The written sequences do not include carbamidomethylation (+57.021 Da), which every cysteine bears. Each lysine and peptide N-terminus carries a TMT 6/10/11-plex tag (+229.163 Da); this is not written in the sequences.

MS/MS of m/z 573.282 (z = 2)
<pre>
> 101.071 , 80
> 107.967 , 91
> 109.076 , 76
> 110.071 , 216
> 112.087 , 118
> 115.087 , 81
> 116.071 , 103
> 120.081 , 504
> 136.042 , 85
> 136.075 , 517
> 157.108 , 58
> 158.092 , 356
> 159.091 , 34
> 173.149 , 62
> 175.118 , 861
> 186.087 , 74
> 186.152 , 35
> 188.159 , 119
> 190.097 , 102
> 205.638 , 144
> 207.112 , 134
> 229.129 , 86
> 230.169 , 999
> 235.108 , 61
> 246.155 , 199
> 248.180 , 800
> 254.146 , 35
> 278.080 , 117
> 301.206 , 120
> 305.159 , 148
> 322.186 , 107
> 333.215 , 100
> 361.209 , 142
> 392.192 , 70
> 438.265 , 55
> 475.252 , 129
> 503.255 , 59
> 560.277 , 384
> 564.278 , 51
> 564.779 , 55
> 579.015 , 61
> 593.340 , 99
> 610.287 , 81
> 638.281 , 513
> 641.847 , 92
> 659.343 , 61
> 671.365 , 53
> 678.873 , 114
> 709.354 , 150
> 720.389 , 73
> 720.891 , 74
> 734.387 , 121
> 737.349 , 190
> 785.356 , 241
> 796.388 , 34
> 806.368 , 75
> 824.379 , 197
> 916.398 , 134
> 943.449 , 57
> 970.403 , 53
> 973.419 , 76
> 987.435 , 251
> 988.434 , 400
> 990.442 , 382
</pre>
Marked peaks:
* 112.09 = immonium R-17
* 120.08 = immonium F
* 157.11 = y1-18
* 158.09 = y1-17
* 175.12 = y1
* 230.17 = cleaved tag
* 278.08 = int. GGM(+31.99)
* 305.16 = y2-17
* 322.19 = y2
* 333.22 = a1
* 361.21 = b1
* 392.19 = y3-17
* 475.25 = b3
* 564.28 = p-18^2+
* 564.78 = p-18^2+ 13C
* 610.29 = a4
* 638.28 = b4
* 709.35 = a5
* 737.35 = b5
* 785.36 = y7
* 796.39 = a6
* 806.37 = b6-18
* 824.38 = b6
Proposed peptide: MGGM(+31.99)VSFR, 90%
Explained intensity: 47%
Bonds covered: 6 of 7
Protein match: Acetyl-CoA carboxylase 1 (Acaca, Q5SWU9)
Organism: Mus musculus
Measured neutral mass: 1144.549 Da

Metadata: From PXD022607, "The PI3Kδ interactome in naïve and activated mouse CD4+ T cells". Biological source: Mus musculus. Conditions of this sample: material: CD4+ T cell blasts; extract: streptavidin affinity purification; mixed: p110δ-AviTag vs control pull-down, unstimulated vs TCR-stimulated. Protease: trypsin. Run on Q Exactive Plus, fragmented with HCD.